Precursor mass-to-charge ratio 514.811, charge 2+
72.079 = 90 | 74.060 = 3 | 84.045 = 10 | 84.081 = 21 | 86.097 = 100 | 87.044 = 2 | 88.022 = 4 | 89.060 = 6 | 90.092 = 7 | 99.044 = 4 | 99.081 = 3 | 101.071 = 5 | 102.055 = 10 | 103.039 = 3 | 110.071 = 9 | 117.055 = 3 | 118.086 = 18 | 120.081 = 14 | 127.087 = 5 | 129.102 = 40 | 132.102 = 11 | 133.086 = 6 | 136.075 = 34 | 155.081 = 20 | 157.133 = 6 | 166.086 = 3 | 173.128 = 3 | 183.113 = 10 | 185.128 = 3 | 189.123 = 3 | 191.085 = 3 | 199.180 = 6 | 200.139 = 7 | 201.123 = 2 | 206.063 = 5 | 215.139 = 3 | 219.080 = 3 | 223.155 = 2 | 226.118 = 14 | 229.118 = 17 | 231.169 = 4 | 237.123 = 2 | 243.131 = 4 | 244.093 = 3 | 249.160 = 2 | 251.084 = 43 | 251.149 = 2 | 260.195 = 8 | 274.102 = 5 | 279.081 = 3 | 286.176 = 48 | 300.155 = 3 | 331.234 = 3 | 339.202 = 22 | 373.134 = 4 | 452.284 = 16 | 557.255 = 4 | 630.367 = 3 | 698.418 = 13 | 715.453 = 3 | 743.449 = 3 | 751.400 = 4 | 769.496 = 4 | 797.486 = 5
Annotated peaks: y1 +I = 132.102, y2 +G = 189.123, y3 +P = 286.176, b6 = 743.449, a6 = 715.453, internal PQL = 339.202, internal PQLL = 452.284, immonium Q-17 = 84.045, immonium K-17 = 84.081, immonium L/I = 86.097, immonium Q = 101.071, immonium Y = 136.075
Possible peptides:
1) KYPQLLPGI	90%
PTMs: none; Elemental formula: C50H81N11O12; Protein match: Adenosylhomocysteinase (AHCY, P23526); Residues: 142-150; Stretches of unproven order: K1-L6

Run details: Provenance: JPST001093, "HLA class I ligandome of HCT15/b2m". Sample from Homo sapiens. There was no protease digestion in this experiment. Instrument used: Q Exactive.